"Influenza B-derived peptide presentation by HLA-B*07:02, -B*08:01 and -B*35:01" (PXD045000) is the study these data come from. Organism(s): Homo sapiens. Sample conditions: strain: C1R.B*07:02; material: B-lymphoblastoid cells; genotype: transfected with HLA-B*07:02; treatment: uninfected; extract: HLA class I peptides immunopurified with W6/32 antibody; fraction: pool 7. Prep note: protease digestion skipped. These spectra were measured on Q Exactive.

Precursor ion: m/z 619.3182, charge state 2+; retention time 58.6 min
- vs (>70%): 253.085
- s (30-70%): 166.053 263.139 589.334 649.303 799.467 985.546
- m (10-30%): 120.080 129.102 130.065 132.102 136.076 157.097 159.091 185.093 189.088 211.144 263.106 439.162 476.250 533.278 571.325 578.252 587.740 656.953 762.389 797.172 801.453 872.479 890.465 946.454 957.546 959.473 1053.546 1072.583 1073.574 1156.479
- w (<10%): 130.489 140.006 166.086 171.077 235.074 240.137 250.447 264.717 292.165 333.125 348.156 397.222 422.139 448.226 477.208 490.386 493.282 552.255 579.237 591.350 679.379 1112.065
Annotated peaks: y1 +M(ox) (166.053); y2 +S (253.085); y3 +W (439.162); y4 +L (552.255); y5 +P (649.303); y6 +L (762.389); y8 +YK (1053.546); b2 +SP (185.093); b3 +Y (348.156); b4 +K (476.250); b5 +L (589.334); b7 +PL (799.467); b8 +W (985.546); b8^2 (493.282); b9 +S (1072.583); y2-CH4SO (189.088); y2-H2O (235.074); y7-H2O (872.479); b5-H2O (571.325); a2 (157.097); internal LP (211.144); internal YK (292.165); internal PLW (397.222); Imm-Y (136.076); Imm-W (159.091)
Candidates:
1. SPYKLPLWSM(ox): 99%
Mods: oxidation on M10; Formula: C59H88N12O15S; Theoretical neutral mass: 1236.6213 Da; Share of listed intensity explained: 58%; Protein: Period circadian protein homolog 2 (PER2, O15055); Position in protein: 244-253